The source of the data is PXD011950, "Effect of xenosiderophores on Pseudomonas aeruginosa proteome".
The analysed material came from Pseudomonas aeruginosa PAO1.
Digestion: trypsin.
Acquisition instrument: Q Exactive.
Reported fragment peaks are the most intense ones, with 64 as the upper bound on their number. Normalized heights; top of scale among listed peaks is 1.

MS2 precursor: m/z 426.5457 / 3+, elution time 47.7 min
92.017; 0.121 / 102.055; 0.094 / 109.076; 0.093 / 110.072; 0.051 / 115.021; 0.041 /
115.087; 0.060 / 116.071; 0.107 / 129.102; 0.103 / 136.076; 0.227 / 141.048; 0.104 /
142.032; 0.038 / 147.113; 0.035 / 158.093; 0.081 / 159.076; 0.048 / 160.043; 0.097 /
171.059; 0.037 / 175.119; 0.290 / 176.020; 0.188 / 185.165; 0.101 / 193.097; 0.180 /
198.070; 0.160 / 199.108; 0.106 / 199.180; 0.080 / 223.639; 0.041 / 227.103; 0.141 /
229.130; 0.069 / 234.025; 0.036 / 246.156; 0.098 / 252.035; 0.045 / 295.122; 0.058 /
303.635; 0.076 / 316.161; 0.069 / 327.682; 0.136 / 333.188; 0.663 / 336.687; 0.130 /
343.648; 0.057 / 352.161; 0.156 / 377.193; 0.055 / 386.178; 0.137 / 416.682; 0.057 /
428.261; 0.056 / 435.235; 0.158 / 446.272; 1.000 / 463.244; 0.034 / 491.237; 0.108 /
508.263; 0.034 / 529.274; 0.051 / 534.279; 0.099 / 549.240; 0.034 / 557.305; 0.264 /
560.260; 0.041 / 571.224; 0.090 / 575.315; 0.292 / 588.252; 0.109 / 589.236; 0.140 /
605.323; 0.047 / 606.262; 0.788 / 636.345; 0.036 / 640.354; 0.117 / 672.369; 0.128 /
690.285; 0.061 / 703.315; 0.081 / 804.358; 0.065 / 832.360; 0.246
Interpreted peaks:
175.119,y1 +R
246.156,y2 +A
333.188,y3 +S
446.272,y4 +L
223.639,y4^2+
575.315,y5 +E
672.369,y6 +P
336.687,y6^2+
529.274,y9^2+ +RND
377.193,b3 +GYR
491.237,b4 +N
606.262,b5 +D
303.635,b5^2+
703.315,b6 +P
352.161,b6^2+
832.360,b7 +E
416.682,b7^2+
158.093,y1-NH3
229.130,y2-NH3
316.161,y3-NH3
428.261,y4-H2O
557.305,y5-H2O
327.682,y6-H2O^2+
588.252,b5-H2O
589.236,b5-NH3
295.122,b5-NH3^2+
343.648,b6-NH3^2+
193.097,a2
463.244,a4
804.358,a7
159.076,int(SA)
199.108,int(PE-CO)
227.103,int(PE)
386.178,int(RND)
549.240,int(YRND)
102.055,E immonium
136.076,Y immonium
Putative peptide: GYRNDPELSAR
Confidence: confident, 99%
Modified residues: none; Monoisotopic mass: 1276.6160 Da; Precursor mass error: -0.6 ppm; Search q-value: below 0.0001; Neutral mass: 1276.615 Da; Order not shown by the fragments: G1-Y2